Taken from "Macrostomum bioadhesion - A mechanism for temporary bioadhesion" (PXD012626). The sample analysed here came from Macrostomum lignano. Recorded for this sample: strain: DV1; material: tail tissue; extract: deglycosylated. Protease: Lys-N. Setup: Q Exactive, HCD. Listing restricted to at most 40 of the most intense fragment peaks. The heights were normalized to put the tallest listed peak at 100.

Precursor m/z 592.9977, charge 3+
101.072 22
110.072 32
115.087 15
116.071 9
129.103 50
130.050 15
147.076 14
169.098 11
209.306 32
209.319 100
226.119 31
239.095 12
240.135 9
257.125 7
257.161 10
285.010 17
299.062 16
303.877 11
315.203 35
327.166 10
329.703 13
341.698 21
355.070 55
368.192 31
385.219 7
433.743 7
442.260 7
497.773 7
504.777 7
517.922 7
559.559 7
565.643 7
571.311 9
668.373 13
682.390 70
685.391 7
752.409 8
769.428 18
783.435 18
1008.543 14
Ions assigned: [(315.20, "y3 +PAK"), (682.39, "y7"), (341.70, "y7++"), (783.44, "y8 +T"), (1008.54, "y10 +PQ"), (504.78, "y10++"), (129.10, "b2++ +KK"), (257.16, "b4++ +QQ"), (769.43, "b6 +QQ"), (385.22, "b6++"), (433.74, "b7++ +P"), (497.77, "b8++ +Q"), (752.41, "b6-NH3"), (240.14, "internal-PAA"), (327.17, "internal-PQT"), (368.19, "internal-PAAQ"), (101.07, "Q immonium")]
Candidate: KKQQQQPQTPAAQPAK 90%
Modifications: none; Theoretical neutral mass: 1775.9642 Da; Mass error: +4.0 ppm; Matched intensity: 43%; Bonds covered: 7 of 15; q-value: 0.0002